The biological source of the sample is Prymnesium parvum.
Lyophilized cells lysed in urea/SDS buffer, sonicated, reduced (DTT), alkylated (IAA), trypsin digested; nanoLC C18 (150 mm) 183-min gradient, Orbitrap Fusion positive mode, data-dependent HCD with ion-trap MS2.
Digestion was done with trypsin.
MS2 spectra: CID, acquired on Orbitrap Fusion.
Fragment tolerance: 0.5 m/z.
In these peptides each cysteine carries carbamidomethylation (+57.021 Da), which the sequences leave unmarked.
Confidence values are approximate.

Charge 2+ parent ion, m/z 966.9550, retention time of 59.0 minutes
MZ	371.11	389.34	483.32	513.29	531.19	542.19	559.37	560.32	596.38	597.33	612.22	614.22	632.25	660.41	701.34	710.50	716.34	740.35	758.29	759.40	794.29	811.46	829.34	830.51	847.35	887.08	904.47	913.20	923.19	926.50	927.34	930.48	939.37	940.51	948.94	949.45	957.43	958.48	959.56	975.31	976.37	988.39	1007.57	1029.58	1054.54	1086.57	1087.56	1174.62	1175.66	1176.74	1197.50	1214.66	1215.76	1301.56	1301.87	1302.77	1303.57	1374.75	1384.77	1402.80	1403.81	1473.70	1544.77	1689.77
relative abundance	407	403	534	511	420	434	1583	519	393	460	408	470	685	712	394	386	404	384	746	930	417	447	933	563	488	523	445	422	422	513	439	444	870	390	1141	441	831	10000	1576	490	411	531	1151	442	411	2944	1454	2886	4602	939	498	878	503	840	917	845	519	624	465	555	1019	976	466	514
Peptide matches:
  SADDAATSQGAPNSTGLELK (confident)
PTMs: none
Chemical formula: C78H129N23O34
Theoretical neutral mass: 1931.9072 Da
Explained intensity: 34%
Bond coverage: 10 of 19
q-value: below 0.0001
Order taken from the database: S1-A5, P12-S14, G16-L17, E18-K20
Annotated peaks: {"y3": 389.34, "y5": 559.37, "y6": 660.41, "y10": 1029.58, "y11": 1086.57, "y12": 1214.66, "y13": 1301.87, "y14": 1402.80, "y15": 1473.70, "b6": 531.19, "b7": 632.25, "b9": 847.35, "b10": 904.47, "b11": 975.31, "y14-18": 1384.77, "b4-18": 371.11, "b6-18": 513.29, "b7-18": 614.22, "b8-18": 701.34, "b9-18": 829.34, "b11-18": 957.43, "b12-18": 1054.54, "y5 isotope": 560.32, "y11 isotope": 1087.56, "y12 isotope": 1215.76, "y13 isotope": 1302.77}